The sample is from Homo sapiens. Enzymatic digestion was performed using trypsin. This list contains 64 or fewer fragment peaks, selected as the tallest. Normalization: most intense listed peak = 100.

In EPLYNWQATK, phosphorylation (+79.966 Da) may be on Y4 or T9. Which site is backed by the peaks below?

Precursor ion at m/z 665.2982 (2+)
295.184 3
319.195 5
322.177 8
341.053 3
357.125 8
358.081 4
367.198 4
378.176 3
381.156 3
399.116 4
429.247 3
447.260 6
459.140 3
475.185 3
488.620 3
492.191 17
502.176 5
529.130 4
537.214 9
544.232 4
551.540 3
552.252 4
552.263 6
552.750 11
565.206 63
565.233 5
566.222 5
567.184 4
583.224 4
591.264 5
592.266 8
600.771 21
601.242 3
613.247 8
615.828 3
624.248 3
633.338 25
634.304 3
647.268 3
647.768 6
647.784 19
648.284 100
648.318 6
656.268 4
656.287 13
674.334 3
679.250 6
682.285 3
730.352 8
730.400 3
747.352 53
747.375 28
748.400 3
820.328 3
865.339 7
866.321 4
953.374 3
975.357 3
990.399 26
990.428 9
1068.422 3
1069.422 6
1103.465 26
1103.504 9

The position is Y4, as in EPLY(ph)NWQATK. What is seen for y(4) at 447.260, y(5) at 633.338 and y(6) at 747.375 fits Y4 and does not fit T9.

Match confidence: high
Peaks accounted for: 319.195 -> y(3), 322.177 -> b(3)-H2O, 429.247 -> y(4)-H2O, 447.260 -> y(4), 552.252 -> y(8)++, 565.206 -> b(4)-H2O, 583.224 -> b(4), 592.266 -> y(9)-NH3++, 600.771 -> y(9)++, 633.338 -> y(5), 656.287 -> precursor-H2O++, 679.250 -> b(5)-H2O, 730.352 -> y(6)-NH3, 747.375 -> y(6), 865.339 -> b(6)-H2O, 866.321 -> b(6)-NH3, 990.399 -> y(7), 1103.504 -> y(8)